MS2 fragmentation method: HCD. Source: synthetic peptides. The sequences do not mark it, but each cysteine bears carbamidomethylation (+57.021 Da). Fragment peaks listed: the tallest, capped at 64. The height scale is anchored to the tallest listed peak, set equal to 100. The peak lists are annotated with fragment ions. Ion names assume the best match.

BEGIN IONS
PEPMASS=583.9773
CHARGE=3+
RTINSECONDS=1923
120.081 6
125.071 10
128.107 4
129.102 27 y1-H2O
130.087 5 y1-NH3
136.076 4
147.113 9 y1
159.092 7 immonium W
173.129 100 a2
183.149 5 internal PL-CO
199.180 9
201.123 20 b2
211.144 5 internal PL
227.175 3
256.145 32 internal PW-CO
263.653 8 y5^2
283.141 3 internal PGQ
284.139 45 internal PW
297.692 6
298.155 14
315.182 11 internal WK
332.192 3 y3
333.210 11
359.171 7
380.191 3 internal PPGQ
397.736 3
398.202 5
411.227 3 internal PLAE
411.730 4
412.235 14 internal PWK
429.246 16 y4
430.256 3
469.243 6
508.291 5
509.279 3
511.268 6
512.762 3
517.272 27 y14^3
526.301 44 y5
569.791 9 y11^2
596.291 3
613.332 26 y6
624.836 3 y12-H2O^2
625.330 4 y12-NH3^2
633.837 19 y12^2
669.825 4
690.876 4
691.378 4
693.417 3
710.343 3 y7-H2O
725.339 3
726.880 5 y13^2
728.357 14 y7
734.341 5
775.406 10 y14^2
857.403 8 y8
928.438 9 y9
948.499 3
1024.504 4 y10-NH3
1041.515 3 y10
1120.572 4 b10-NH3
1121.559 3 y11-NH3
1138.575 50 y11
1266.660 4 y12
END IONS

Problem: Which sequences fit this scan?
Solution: TVPWKPLAEDSPPGQK (confident)